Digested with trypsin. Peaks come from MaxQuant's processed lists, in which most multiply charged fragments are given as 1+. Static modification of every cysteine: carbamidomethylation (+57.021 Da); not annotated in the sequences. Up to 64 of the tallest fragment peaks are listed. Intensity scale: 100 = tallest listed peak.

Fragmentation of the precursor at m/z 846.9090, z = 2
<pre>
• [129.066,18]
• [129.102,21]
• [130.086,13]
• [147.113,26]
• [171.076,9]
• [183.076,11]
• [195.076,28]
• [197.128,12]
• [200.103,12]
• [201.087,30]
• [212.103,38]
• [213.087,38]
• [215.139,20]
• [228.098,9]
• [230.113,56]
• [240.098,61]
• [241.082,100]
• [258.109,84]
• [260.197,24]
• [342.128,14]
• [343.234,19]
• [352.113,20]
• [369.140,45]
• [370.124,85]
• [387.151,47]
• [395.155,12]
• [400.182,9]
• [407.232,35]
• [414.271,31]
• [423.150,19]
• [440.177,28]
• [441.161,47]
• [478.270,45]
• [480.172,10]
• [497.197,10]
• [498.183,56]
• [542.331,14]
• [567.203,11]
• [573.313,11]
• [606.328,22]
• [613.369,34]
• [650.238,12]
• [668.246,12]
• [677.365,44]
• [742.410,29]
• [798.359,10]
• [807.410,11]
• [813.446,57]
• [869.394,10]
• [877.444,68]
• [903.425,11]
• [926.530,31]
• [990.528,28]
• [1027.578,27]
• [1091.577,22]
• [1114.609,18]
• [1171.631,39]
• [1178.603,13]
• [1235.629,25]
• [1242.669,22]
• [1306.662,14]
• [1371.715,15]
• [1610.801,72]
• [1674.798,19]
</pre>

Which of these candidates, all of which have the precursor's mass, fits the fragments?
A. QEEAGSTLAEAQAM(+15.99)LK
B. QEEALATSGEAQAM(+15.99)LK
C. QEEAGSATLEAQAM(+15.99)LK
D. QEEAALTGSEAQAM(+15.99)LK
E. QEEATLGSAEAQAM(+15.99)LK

A, QEEAGSTLAEAQAM(+15.99)LK.

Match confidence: confident, 99%
Interpreted peaks: [(241.082, "b2-17"), (370.124, "b3-17"), (258.109, "b2"), (877.444, "y8"), (240.098, "b2-18"), (813.446, "y8-64"), (498.183, "b5-17"), (230.113, "a2"), (387.151, "b3"), (441.161, "b4-17"), (478.270, "y4"), (369.140, "b3-18"), (677.365, "y6"), (1171.631, "y12-64"), (407.232, "y3"), (613.369, "y6-64"), (926.530, "y9-64"), (414.271, "y4-64"), (201.087, "internal EA"), (742.410, "y7-64"), (440.177, "b4-18"), (990.528, "y9"), (1027.578, "y10-64"), (147.113, "y1"), (1235.629, "y12"), (260.197, "y2"), (606.328, "y5"), (1242.669, "y13-64"), (1091.577, "y10"), (129.102, "y1-18"), (215.139, "internal TL"), (343.234, "y3-64"), (129.066, "internal AG"), (1114.609, "y11-64"), (1371.715, "y14-64"), (542.331, "y5-64"), (1306.662, "y13"), (1178.603, "y11"), (130.086, "y1-17"), (197.128, "internal TL-18"), (200.103, "internal AQ"), (183.076, "internal EA-18"), (497.197, "b5-18"), (798.359, "b8-18"), (869.394, "b9-18"), (400.182, "internal AEAQ")]